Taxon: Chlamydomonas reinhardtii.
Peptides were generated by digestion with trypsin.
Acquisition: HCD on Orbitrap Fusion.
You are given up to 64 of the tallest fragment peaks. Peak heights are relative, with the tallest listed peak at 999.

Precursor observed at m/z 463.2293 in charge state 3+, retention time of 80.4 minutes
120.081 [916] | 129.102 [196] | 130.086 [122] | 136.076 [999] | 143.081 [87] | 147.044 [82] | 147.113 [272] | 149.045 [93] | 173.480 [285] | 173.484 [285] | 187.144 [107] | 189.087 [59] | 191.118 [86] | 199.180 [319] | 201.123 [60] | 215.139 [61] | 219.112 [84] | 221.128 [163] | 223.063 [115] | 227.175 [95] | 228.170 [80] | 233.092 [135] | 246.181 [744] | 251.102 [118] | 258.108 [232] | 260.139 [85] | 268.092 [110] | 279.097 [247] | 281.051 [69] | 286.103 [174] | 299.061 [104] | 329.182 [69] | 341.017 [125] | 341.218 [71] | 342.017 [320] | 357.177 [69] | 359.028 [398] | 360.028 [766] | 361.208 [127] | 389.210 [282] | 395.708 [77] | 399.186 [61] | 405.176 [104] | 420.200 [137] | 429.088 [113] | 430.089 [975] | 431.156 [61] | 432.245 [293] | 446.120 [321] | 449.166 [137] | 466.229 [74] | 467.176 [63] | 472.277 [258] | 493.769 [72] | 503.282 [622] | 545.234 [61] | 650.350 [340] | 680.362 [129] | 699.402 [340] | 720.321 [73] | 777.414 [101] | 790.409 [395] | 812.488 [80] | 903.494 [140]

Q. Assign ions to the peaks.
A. 147.113 = y1 +K, 246.181 = y2 +V, 361.208 = y3 +D, 432.245 = y4 +A, 503.282 = y5 +A, 650.350 = y6 +F, 279.097 = b2 +YD, 467.176 = b4 +ST, 129.102 = y1-H2O, 130.086 = y1-NH3, 228.170 = y2-H2O, 790.409 = y8-H2O, 395.708 = y8-H2O^2, 903.494 = y9-H2O, 449.166 = b4-H2O, 720.321 = b7-H2O, 251.102 = a2, 143.081 = int. AA, 187.144 = int. TL-CO, 189.087 = int. ST, 191.118 = int. FA-CO, 215.139 = int. TL, 219.112 = int. FA, 258.108 = int. AAD, 357.177 = int. AADV, 405.176 = int. FAAD, 120.081 = imm F, 136.076 = imm Y

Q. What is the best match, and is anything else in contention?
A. YDSTLGTFAADVK
Confidence: 99%

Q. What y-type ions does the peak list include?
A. y1, y2, y3, y4, y5 and y6.

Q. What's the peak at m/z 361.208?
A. The annotation at m/z 361.208 is y3, which stands for the last 3 residues (DVK), charge 1+.